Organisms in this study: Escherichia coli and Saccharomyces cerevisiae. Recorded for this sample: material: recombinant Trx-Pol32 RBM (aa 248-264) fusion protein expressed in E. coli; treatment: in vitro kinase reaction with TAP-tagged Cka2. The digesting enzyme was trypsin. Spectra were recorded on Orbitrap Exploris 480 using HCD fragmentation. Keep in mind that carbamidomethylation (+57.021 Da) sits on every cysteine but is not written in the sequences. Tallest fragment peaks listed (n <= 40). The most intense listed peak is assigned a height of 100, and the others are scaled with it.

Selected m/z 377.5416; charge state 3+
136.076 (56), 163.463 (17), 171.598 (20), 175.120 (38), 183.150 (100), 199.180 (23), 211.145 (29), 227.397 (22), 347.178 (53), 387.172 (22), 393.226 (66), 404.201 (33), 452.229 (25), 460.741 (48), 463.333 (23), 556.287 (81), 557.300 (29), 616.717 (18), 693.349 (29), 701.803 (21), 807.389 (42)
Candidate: PILNHYFAR, probability 99%
Chemical formula: C54H79N15O12
Theoretical neutral mass: 1129.6033 Da
Precursor error: -0.3 ppm
Intensity explained: 75%
Cleavages seen: 6 of 8
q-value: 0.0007
Protein match: Arylamine N-acetyltransferase (nhoA, P77567)
Precursor neutral mass: 1129.603 Da
Order taken from the database: P1-I2, F7-A8
Peaks accounted for:
136.076 56 immonium Y
163.463 17 n/a
171.598 20 n/a
175.120 38 y1
183.150 100 a2
199.180 23 n/a
211.145 29 b2
227.397 22 n/a
347.178 53 y5^2
387.172 22 n/a
393.226 66 y3
404.201 33 y6^2
452.229 25 y7-NH3^2
460.741 48 y7^2
463.333 23 n/a
556.287 81 y4
557.300 29 n/a
616.717 18 n/a
693.349 29 y5
701.803 21 n/a
807.389 42 y6